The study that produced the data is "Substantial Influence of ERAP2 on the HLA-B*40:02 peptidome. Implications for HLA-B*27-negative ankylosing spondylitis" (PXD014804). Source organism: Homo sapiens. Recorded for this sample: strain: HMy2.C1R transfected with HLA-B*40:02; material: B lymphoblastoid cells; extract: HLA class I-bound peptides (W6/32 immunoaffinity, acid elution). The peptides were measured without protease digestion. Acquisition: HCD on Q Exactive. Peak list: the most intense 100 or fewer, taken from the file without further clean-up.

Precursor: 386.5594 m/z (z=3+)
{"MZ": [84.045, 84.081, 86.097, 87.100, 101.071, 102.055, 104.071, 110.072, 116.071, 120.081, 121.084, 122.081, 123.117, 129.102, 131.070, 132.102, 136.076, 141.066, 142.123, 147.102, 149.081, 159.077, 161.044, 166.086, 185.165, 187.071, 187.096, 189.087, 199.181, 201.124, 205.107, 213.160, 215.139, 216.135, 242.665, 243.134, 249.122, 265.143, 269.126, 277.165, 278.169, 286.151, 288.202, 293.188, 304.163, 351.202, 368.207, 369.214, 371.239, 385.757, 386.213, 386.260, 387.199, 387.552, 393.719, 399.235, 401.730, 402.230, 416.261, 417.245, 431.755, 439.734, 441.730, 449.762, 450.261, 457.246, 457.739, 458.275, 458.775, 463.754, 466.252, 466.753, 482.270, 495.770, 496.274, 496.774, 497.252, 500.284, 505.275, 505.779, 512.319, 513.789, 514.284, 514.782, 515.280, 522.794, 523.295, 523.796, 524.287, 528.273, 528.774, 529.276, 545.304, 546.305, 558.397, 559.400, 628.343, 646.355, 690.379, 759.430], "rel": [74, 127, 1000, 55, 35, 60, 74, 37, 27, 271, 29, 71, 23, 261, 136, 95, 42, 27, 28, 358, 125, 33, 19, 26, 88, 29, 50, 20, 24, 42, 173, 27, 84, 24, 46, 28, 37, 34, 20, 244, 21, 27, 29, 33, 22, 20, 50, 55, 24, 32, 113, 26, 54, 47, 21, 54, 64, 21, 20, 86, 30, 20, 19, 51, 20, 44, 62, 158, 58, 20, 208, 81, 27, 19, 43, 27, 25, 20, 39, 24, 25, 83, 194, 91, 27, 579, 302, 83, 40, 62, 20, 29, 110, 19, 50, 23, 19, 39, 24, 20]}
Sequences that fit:
- LERLTQERI, 99%
Modifications: none; Formula: C49H88N16O16; Monoisotopic mass: 1156.6564 Da; Mass error: -0.0 ppm; Matched intensity: 48%; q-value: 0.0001; Species: Homo sapiens; Residues whose order the peaks leave open: none
Ions assigned: immonium E-H2O = 84.045 | immonium L/I = 86.097 | immonium L/I isotope = 87.100 | immonium Q = 101.071 | immonium E = 102.055 | y1 = 132.102 | a2 = 215.139 | b2 = 243.134 | int. ER = 286.151 | y2 = 288.202 | a3 = 371.239 | b3 = 399.235 | y3 = 417.245 | y7-NH3²⁺ = 449.762 | y7-NH3²⁺ isotope = 450.261 | y7²⁺ = 458.275 | y7²⁺ isotope = 458.775 | int. ERLT = 500.284 | b8-NH3²⁺ = 505.275 | b8-NH3²⁺ isotope = 505.779 | b4 = 512.319 | b8²⁺ = 513.789 | y8-NH3²⁺ = 514.284 | y8-NH3²⁺ isotope = 514.782 | y8-NH3²⁺ 2nd isotope = 515.280 | y8²⁺ = 522.794 | y8²⁺ isotope = 523.295 | y8²⁺ 2nd isotope = 523.796 | y4-NH3 = 528.273 | y4-NH3 isotope = 529.276 | y4 = 545.304 | y4 isotope = 546.305 | y5-H2O = 628.343 | y5 = 646.355 | y6 = 759.430